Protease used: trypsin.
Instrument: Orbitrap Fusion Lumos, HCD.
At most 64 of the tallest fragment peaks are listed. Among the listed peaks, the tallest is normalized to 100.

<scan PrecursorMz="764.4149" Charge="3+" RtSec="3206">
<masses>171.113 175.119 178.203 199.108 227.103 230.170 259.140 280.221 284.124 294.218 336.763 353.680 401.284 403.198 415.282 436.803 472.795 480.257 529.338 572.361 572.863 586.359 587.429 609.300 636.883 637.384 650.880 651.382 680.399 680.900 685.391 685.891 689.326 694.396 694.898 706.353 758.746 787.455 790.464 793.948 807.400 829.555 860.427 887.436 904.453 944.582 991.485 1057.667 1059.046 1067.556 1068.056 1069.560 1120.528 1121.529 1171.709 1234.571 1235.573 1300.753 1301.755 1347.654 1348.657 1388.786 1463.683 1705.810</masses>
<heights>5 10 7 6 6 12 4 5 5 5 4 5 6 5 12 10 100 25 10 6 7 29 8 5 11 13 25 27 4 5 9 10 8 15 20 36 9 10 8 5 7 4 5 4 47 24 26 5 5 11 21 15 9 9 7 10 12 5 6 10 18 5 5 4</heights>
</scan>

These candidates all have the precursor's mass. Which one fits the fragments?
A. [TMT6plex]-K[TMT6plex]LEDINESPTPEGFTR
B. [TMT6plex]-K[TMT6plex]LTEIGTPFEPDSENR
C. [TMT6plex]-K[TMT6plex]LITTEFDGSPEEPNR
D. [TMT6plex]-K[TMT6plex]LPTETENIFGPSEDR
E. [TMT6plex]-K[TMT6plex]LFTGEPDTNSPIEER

A - [TMT6plex]-K[TMT6plex]LEDINESPTPEGFTR.

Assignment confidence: 99%
Matched peaks: int. PT-CO at 171.113; y1 at 175.119; int. PT at 199.108; int. PE at 227.103; tag ion at 230.170; y2-NH3 at 259.140; int. PEG at 284.124; b1++ at 294.218; y6++ at 353.680; b3++ at 415.282; b4++ at 472.795; y4 at 480.257; b5++ at 529.338; b6++ at 586.359; b1 at 587.429; y5 at 609.300; b7++ at 650.880; b7++ 13C at 651.382; b8-H2O++ at 685.391; b8-H2O++ 13C at 685.891; y6-NH3 at 689.326; b8++ at 694.396; b8++ 13C at 694.898; y6 at 706.353; precursor-NH3+++ at 758.746; y7 at 807.400; b3 at 829.555; y8 at 904.453; b4 at 944.582; y9 at 991.485; b5 at 1057.667; y10 at 1120.528; y10 13C at 1121.529; b6 at 1171.709; y11 at 1234.571; y11 13C at 1235.573; b7 at 1300.753; b7 13C at 1301.755; y12 at 1347.654